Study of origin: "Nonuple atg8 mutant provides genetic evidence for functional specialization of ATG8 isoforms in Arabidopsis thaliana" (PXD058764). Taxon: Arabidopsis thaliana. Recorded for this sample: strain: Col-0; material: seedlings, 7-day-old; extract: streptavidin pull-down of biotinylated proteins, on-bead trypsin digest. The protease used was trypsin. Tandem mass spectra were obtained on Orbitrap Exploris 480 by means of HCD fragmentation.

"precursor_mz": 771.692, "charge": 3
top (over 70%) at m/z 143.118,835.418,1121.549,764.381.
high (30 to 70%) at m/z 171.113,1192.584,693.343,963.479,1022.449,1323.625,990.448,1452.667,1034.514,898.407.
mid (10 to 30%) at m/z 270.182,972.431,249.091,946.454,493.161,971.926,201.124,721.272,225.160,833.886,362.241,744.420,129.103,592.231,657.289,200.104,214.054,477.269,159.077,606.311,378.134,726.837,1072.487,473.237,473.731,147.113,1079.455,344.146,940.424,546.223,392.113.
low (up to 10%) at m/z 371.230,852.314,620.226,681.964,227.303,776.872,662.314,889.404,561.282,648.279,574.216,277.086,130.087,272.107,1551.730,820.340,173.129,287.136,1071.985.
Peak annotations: 147.113 is y1; 362.241 is y3; 477.269 is y4; 606.311 is y5; 693.343 is y6; 764.381 is y7; 835.418 is y8; 963.479 is y9; 1034.514 is y10; 1121.549 is y11; 561.282 is y11++; 1192.584 is y12; 1323.625 is y13; 662.314 is y13++; 1452.667 is y14; 726.837 is y14++; 1551.730 is y15; 833.886 is y16++; 898.407 is y17++; 971.926 is y18++; 1022.449 is y19++; 681.964 is y19+++; 1071.985 is y20++; 171.113 is b2; 270.182 is b3; 371.230 is b4; 990.448 is b9; 129.103 is y1-H2O; 130.087 is y1-NH3; 946.454 is y9-NH3; 473.237 is y9-H2O++; 473.731 is y9-NH3++; 889.404 is y17-H2O++; 972.431 is b9-H2O; 143.118 is a2; 159.077 is int. AS; 173.129 is int. VT-CO; 200.104 is int. AQ; 201.124 is int. VT; 249.091 is int. TM[Oxidation]; 277.086 is int. M[Oxidation]E; 287.136 is int. SAQ; 344.146 is int. EDV; 378.134 is int. TM[Oxidation]E; 392.113 is int. M[Oxidation]ED; 493.161 is int. TM[Oxidation]ED; 1072.487 is y20++ M+1
Top candidate: GLVTM[Oxidation]EDVEMASAQAASEDSKK - confident, 99%
Mods: oxidation on M5; Theoretical neutral mass: 2312.0512 Da; Share of listed intensity explained: 86%; Bond coverage: 19 of 21; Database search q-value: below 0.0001; Observed mass: 2312.054 Da; Residues whose order the peaks leave open: G1-L2, S20-K21